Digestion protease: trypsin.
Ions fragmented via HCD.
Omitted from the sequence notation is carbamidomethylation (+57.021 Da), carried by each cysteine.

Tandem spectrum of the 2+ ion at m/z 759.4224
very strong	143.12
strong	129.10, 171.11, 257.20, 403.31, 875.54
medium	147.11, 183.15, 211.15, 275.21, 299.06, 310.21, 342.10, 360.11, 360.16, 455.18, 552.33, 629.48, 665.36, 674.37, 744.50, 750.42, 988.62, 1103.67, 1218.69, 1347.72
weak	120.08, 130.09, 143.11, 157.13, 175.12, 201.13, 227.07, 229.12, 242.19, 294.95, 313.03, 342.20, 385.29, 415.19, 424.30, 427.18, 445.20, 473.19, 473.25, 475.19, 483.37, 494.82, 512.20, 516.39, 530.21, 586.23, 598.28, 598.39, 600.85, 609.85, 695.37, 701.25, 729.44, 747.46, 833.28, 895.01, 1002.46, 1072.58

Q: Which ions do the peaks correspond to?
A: 147.11: y1 +K | 275.21: y2 +K | 403.31: y3 +K | 516.39: y4 +I | 629.48: y5 +L | 744.50: y6 +D | 875.54: y7 +M | 988.62: y8 +L | 494.82: y8++ | 1103.67: y9 +D | 552.33: y9++ | 1218.69: y10 +D | 609.85: y10++ | 1347.72: y11 +E | 674.37: y11++ | 171.11: b2 +GI | 415.19: b4 +ED | 530.21: b5 +D | 1002.46: b9 | 129.10: y1-H2O | 130.09: y1-NH3 | 257.20: y2-H2O | 385.29: y3-H2O | 600.85: y10-H2O++ | 665.36: y11-H2O++ | 512.20: b5-H2O | 143.12: a2 | 750.42: p-H2O++ | 201.13: int. DL-CO | 229.12: int. DL | 242.19: int. IK | 342.10: int. EDD-H2O | 342.20: int. DLI | 360.11: int. EDD | 360.16: int. DLM | 473.25: int. LMDL | 475.19: int. DDLM | 483.37: int. LIKK

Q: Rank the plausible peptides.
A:
1. GIEDDLMDLIKKK, probability 99%

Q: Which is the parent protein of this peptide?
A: Serine/threonine-protein phosphatase CPPED1 (CPPED1, Q9BRF8), residues 302 to 314.

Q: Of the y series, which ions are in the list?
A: y1, y2, y3, y4, y5, y6, y7, y8, y9, y10 and y11.

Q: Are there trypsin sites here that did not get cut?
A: n = 2; after K11 and K12.

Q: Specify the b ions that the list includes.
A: b2, b4, b5 and b9.